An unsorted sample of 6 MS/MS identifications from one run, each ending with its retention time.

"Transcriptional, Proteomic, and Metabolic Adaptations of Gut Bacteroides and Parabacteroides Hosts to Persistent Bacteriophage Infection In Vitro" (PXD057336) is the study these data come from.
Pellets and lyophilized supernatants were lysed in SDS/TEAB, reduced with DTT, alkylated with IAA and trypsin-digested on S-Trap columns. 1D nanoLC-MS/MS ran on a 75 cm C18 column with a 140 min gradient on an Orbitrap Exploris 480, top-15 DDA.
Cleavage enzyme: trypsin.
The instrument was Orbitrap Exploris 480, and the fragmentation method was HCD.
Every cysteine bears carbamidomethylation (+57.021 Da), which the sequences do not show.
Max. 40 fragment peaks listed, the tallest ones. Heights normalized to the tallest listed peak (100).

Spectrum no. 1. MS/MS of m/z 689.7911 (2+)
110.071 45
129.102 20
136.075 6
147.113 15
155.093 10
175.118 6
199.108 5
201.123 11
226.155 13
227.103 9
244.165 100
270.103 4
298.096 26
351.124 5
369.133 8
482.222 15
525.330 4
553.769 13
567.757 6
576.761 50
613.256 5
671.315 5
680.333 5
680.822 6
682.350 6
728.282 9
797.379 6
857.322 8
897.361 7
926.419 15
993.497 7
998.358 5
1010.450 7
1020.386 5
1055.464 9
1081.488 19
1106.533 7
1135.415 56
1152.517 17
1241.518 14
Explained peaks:
y1 +K	147.11
y2 +P	244.17
y7	897.36
y8 +I	1010.45
y9 +A	1081.49
y10 +C	1241.52
b2 +HC	298.10
b3 +A	369.13
b4 +I	482.22
b5 +M	613.26
b6 +D	728.28
b7 +E	857.32
b8 +Y	1020.39
b9 +D	1135.42
y1-H2O	129.10
y2-H2O	226.16
b3-H2O	351.12
a2	270.10
imm(H)	110.07
imm(Y)	136.08
Possible peptides:
1. HCAIMDEYDPK, 0.99
Elution time: 47.7 minutes

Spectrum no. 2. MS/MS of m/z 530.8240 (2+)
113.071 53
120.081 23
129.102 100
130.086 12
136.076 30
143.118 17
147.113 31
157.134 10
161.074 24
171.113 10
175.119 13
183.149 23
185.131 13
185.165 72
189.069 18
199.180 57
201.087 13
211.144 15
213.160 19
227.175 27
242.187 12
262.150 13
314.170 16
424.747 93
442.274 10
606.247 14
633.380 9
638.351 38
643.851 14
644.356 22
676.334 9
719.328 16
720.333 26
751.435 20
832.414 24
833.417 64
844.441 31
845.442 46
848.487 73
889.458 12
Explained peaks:
y1 +K	147.11
y5	638.35
y6 +L	751.44
y7 +P	848.49
y7++	424.75
b2 +VI	213.16
y1-H2O	129.10
y1-NH3	130.09
y2-H2O	242.19
a2	185.17
imm(Y)	136.08
Possible peptides:
1. VIPLYQSIK, 0.99
Elution time: 64.8 minutes

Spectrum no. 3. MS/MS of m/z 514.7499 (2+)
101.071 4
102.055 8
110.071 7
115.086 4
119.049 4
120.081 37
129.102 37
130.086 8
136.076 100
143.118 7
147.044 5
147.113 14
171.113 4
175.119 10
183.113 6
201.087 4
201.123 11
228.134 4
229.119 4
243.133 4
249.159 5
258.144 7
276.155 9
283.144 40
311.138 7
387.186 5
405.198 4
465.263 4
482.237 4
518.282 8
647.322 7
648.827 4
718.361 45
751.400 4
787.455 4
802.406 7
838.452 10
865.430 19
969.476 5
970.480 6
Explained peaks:
y1 +K	147.11
y2 +E	276.16
y3 +E	405.20
y4 +L	518.28
y5 +E	647.32
y6 +A	718.36
y7 +F	865.43
b2 +YF	311.14
y1-H2O	129.10
y1-NH3	130.09
y2-H2O	258.14
y3-H2O	387.19
a2	283.14
AE internal	201.09
EL internal	243.13
imm(E)	102.06
imm(F)	120.08
imm(Y)	136.08
Possible peptides:
1. YFAELEEK, 0.99
Elution time: 53.9 minutes

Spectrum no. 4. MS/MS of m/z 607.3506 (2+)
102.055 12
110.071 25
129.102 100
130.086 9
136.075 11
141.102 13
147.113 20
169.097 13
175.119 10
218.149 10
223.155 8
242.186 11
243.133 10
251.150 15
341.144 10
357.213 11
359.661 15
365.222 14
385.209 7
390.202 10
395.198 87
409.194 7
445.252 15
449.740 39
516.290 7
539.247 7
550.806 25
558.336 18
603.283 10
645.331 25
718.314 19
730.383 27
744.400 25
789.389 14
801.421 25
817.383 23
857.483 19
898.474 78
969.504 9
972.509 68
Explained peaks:
y1 +R	175.12
y4 +LNN	516.29
y5 +E	645.33
y6 +V	744.40
y7 +L	857.48
y8 +D	972.51
y9++ +K	550.81
b2 +IK	242.19
b3 +D	357.21
imm(E)	102.06
Possible peptides:
1. IKDLVELNNR, 0.99
Elution time: 49.2 minutes

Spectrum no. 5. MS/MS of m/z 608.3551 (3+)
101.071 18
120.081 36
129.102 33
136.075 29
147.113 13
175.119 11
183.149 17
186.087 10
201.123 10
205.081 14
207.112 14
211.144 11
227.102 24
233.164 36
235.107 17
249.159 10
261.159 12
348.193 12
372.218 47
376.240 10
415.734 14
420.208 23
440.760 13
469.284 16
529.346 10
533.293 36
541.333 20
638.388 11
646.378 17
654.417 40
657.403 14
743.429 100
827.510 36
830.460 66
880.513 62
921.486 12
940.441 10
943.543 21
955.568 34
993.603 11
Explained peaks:
y1 +K	147.11
y4 +GSE	420.21
y5 +L	533.29
y6 +I	646.38
y7 +P	743.43
y7++	372.22
y8 +S	830.46
y8++	415.73
y9 +I	943.54
b5	541.33
b6 +L	654.42
b7++ +P	376.24
b8 +E	880.51
b8++	440.76
b9 +I	993.60
y1-H2O	129.10
LP-CO internal	183.15
IS internal	201.12
LP internal	211.14
PE internal	227.10
Possible peptides:
1. IGKIELPEISPILGSEK, 0.99
Elution time: 89.6 minutes

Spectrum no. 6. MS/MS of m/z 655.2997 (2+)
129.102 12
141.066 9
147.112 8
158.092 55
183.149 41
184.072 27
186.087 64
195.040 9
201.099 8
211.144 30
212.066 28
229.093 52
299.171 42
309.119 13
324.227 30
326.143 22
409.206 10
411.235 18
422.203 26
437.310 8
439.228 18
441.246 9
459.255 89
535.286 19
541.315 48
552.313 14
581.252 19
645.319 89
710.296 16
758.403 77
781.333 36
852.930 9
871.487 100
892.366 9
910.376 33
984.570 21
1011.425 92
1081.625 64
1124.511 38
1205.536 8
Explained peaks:
y1 +K	147.11
y3 +FD	409.21
y5 +GD	581.25
y6 +E	710.30
y7 +A	781.33
y8 +E	910.38
y9 +T	1011.43
y10 +L	1124.51
b2 +NA	186.09
b3 +L	299.17
y1-H2O	129.10
y8-H2O	892.37
a2	158.09
Possible peptides:
1. NALTEAEGDFDK, 0.99
Elution time: 59.3 minutes